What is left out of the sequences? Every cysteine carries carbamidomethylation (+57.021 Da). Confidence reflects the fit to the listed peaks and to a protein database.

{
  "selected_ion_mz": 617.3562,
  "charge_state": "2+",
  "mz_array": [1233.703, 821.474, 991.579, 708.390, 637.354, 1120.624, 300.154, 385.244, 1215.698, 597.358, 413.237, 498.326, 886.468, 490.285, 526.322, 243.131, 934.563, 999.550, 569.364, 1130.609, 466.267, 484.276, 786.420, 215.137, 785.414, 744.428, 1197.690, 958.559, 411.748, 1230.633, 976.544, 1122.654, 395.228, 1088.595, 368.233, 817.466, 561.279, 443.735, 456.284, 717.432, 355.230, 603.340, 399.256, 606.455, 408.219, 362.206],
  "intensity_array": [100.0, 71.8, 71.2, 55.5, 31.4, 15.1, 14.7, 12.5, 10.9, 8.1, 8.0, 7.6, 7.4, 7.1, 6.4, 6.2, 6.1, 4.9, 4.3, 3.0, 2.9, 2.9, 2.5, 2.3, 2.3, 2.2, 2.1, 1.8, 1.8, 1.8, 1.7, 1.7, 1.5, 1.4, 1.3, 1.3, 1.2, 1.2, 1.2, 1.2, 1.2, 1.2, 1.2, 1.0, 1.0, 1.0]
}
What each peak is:
m/z 490.285: y3 +K(hib)EK
m/z 637.354: y4 +F
m/z 708.390: y5 +A
m/z 821.474: y6 +L
m/z 934.563: y7 +L
m/z 991.579: y8 +G
m/z 1120.624: y9 +E
m/z 243.131: b2 +LE
m/z 300.154: b3 +G
m/z 413.237: b4 +L
m/z 526.322: b5 +L
m/z 597.358: b6 +A
m/z 744.428: b7 +F
m/z 958.559: b8 +K(hib)
m/z 395.228: b4-H2O
m/z 215.137: a2
m/z 385.244: a4
m/z 498.326: a5
m/z 569.364: a6
m/z 1233.703: precursor
m/z 355.230: int(GLLA)
m/z 362.206: int(FK(hib))
Proposed sequence: LEGLLAFK(hib)EK (fairly high)
Mods: hydroxyisobutyrylation on K8 | Molecular formula: C58H96N12O17 | Calculated mass: 1232.7016 Da | Precursor error: -3.1 ppm | Share of listed intensity explained: 88% | Bonds covered: 8 of 9 | Protein match: Methylglutaconyl-CoA hydratase, mitochondrial (Auh, Q9JLZ3) | Organism: Mus musculus | Observed mass: 1232.698 Da

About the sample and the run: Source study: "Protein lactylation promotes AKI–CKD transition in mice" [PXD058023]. The origin of the sample is Mus musculus. Conditions of this sample: material: kidney. Protein digestion was performed with trypsin. The instrument in this experiment was timsTOF Pro. Fragments with a clear isotope pattern were recalculated as singly charged ions.